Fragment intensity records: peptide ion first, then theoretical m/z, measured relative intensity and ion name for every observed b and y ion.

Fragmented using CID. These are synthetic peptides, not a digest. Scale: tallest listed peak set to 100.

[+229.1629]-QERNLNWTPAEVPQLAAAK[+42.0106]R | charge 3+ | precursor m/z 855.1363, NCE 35
896.531; 100 <y8> | 784.905; 91 <b11^2>
834.439; 48 <b12^2> | 636.338; 38 <b8^2>
1292.732; 30 <y12> | 720.383; 14 <b10^2>
1271.669; 14 <b8> | 995.600; 12 <y9>
585.815; 11 <b7^2> | 448.769; 10 <y8^2>
671.420; 9 <y6> | 558.336; 8 <y5>
1124.642; 8 <y10> | 1195.679; 8 <y11>
646.870; 7 <y12^2> | 799.478; 7 <y7>
946.994; 7 <b14^2> | 487.271; 6 <b2>
400.243; 5 <y7^2> | 1003.536; 5 <b15^2>
1039.069; 5 <y18^2> | 1074.574; 5 <b17^2>
1667.870; 5 <b12> | 492.775; 4 <b6^2>
984.542; 4 <b6> | 1170.622; 4 <b7>
1195.145; 4 <b19^2> | 697.394; 3 <y13^2>
790.433; 3 <y14^2> | 1103.590; 3 <y19^2>
358.229; 2 <b1> | 379.211; 2 <b4^2>
416.262; 2 <y3> | 498.303; 2 <y9^2>
643.372; 2 <b3> | 684.865; 2 <b9^2>
870.500; 2 <b5> | 961.018; 2 <y17^2>
1110.092; 2 <b18^2> | 1393.780; 2 <y13>
1568.802; 2 <b11> | 345.224; 1 <y2>
757.415; 1 <b4> | 882.965; 1 <b13^2>

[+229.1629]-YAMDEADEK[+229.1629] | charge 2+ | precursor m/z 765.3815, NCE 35
1025.445; 100 <b7> | 505.318; 98 <y2>
710.338; 95 <b4> | 820.425; 64 <y5>
1137.530; 31 <y8> | 464.271; 23 <b2>
376.276; 22 <y1> | 393.234; 22 <b1>
691.382; 22 <y4> | 839.381; 22 <b5>
935.452; 21 <y6> | 1066.492; 21 <y7>
1154.487; 16 <b8> | 595.311; 15 <b3>
620.345; 12 <y3> | 910.418; 10 <b6>

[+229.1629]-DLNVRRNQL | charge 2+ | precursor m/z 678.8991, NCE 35
506.804; 100 <y8^2> | 613.352; 35 <b8^2>
671.393; 29 <b4> | 450.262; 19 <y7^2>
345.197; 9 <b1> | 549.323; 7 <b7^2>
1012.601; 7 <y8> | 492.301; 5 <b6^2>
530.305; 4 <y4> | 572.324; 3 <b3>
785.474; 3 <y6> | 827.494; 2 <b5>
899.517; 2 <y7> | 458.281; 1 <b2>

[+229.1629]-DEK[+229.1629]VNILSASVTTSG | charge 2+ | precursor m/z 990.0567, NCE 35
758.443; 100 <b10^2> | 858.501; 69 <b12^2>
807.977; 42 <b11^2> | 635.892; 35 <b7^2>
714.927; 35 <b9^2> | 679.408; 31 <b8^2>
1270.777; 25 <b7> | 1157.693; 19 <b6>
909.025; 17 <b13^2> | 930.566; 13 <b4>
1044.609; 12 <b5> | 1428.846; 10 <b9>
474.240; 8 <b2> | 831.498; 8 <b3>
952.541; 8 <b14^2> | 1357.809; 8 <b8>
345.197; 6 <b1> | 622.304; 6 <y7>
1515.878; 6 <b10> | 1634.916; 6 <y14>
1614.947; 4 <b11> | 822.420; 2 <y9>
1505.874; 2 <y13>

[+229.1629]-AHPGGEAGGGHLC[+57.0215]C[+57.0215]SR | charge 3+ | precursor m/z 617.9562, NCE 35
707.801; 100 <y14^2> | 438.266; 84 <b2>
579.286; 50 <b11^2> | 582.212; 46 <y4>
695.296; 41 <y5> | 537.732; 39 <y10^2>
389.706; 37 <b6^2> | 1003.420; 30 <y9>
425.224; 25 <b7^2> | 502.213; 24 <y9^2>
778.405; 20 <b6> | 416.681; 17 <y6^2>
301.207; 15 <b1> | 849.442; 15 <b7>
453.735; 14 <b8^2> | 510.757; 14 <b10^2>
482.246; 12 <b9^2> | 635.828; 12 <b12^2>
1020.506; 12 <b10> | 946.398; 11 <y8>
422.182; 10 <y3> | 473.703; 10 <y8^2>
832.355; 10 <y6> | 1074.457; 10 <y10>
325.185; 9 <b5^2> | 630.764; 7 <y12^2>
889.377; 7 <y7> | 906.463; 7 <b8>
445.192; 6 <y7^2> | 296.674; 5 <b4^2>
592.340; 5 <b4> | 602.253; 5 <y11^2>
715.843; 5 <b13^2> | 776.331; 5 <y15^2>
963.485; 4 <b9> | 649.362; 3 <b5>
659.275; 3 <y13^2> | 839.375; 3 <b15^2>
262.151; 2 <y2> | 795.859; 2 <b14^2>
1260.521; 2 <y12> | 1317.542; 2 <y13>
535.319; 1 <b3> | 1203.499; 1 <y11>

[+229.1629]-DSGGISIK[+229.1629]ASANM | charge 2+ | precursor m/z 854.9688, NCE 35
780.443; 100 <b12^2> | 608.869; 28 <b8^2>
687.903; 21 <b10^2> | 723.422; 18 <b11^2>
644.387; 16 <b9^2> | 1050.582; 15 <y8>
345.197; 12 <b1> | 1364.740; 12 <y12>
659.356; 11 <b5> | 746.388; 11 <b6>
546.272; 8 <b4> | 963.549; 5 <y7>
1277.708; 5 <y11> | 1216.730; 4 <b8>
432.229; 3 <b2> | 859.472; 3 <b7>
1220.687; 3 <y10> | 489.251; 2 <b3>
1163.666; 2 <y9> | 1287.767; 1 <b9>

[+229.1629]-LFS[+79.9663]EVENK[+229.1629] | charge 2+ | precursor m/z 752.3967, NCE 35
490.323; 100 <b2> | 847.472; 81 <y5>
718.430; 69 <y4> | 376.276; 64 <y1>
619.361; 62 <y3> | 1014.475; 44 <b6>
343.254; 43 <b1> | 885.432; 32 <b5>
1128.518; 19 <b7> | 1161.539; 17 <y7>
786.364; 14 <b4> | 507.739; 5 <y6^2>
581.273; 3 <y7^2> | 359.718; 2 <y4^2>
424.240; 2 <y5^2>

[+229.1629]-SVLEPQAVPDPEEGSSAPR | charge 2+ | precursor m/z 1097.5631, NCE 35
929.432; 100 <y9> | 1265.694; 50 <b10>
658.397; 39 <b4> | 1536.729; 35 <y15>
1053.614; 30 <b8> | 1141.512; 26 <y11>
954.546; 12 <b7> | 529.355; 10 <b3>
416.271; 6 <b2> | 1240.580; 5 <y12>
574.294; 4 <y6> | 703.337; 4 <y7>
883.509; 4 <b6> | 1665.771; 4 <y16>
1311.618; 3 <y13> | 1778.856; 3 <y17>
1620.832; 2 <b13> | 317.202; 1 <b1>
1491.789; 1 <b12>

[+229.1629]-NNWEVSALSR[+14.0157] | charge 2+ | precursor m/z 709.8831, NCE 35
773.378; 100 <b4> | 646.388; 68 <y6>
961.510; 45 <y8> | 1030.516; 45 <b7>
872.446; 39 <b5> | 1230.632; 39 <b9>
775.431; 37 <y7> | 644.335; 36 <b3>
1143.600; 35 <b8> | 458.256; 32 <b2>
1075.553; 30 <y9> | 959.478; 25 <b6>
344.213; 23 <b1> | 547.320; 22 <y5>
460.288; 10 <y4> | 276.167; 3 <y2>
389.251; 3 <y3> | 388.219; 1 <y7^2>

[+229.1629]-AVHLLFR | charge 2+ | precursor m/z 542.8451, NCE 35
325.713; 100 <b4^2> | 763.503; 97 <b5>
650.419; 79 <b4> | 382.255; 74 <b5^2>
400.276; 62 <b2> | 784.483; 62 <y6>
685.414; 60 <y5> | 910.571; 57 <b6>
301.207; 50 <b1> | 537.335; 31 <b3>
175.119; 30 <y1> | 455.789; 28 <b6^2>
435.271; 17 <y3> | 548.355; 13 <y4>
322.187; 10 <y2> | 343.211; 4 <y5^2>
392.745; 3 <y6^2> | 274.681; 2 <y4^2>